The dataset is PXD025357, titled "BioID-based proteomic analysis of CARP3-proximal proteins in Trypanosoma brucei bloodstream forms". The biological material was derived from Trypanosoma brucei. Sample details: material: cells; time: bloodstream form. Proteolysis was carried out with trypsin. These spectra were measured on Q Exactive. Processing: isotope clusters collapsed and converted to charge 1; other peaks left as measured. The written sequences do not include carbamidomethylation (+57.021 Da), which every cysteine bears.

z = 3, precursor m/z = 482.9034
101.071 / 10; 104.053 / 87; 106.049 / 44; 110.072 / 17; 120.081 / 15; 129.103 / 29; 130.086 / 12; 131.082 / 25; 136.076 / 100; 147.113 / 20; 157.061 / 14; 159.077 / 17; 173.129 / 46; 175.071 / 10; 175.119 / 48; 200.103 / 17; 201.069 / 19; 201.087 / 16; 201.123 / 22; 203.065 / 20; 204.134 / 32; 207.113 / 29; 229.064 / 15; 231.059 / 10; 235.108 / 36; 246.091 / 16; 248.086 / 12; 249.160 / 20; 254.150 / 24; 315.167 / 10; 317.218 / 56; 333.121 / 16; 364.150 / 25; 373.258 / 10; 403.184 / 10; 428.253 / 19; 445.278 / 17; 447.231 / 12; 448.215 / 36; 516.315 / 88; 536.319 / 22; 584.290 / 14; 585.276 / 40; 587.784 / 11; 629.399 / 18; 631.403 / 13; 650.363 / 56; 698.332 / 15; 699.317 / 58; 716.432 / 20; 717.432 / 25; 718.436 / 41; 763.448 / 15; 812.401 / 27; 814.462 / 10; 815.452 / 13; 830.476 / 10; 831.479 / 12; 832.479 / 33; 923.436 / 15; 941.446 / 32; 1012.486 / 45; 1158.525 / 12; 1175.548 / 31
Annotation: 175.119 -> y1, 448.215 -> y4, 585.276 -> y5, 699.317 -> y6, 812.401 -> y7, 941.446 -> y8, 1012.486 -> y9, 1175.548 -> y10, 159.077 -> b2, 923.436 -> y8-H2O, 1158.525 -> y10-NH3, 254.150 -> b3-H2O, 131.082 -> a2, 364.150 -> int YAE, 110.072 -> imm H, 136.076 -> imm Y
Possible peptides:
#1 ASIYAEINHGTN[Deamidated]R (90%)
#2 ASIYAEIN[Deamidated]HGTNR (5%)
PTMs: deamidation on N12; Elemental formula: C61H95N19O22; Bond coverage: 9 of 12; From protein: Variant surface glycoprotein MITAT 1.2 (P26332); Protein positions: 75-87; Species: Trypanosoma brucei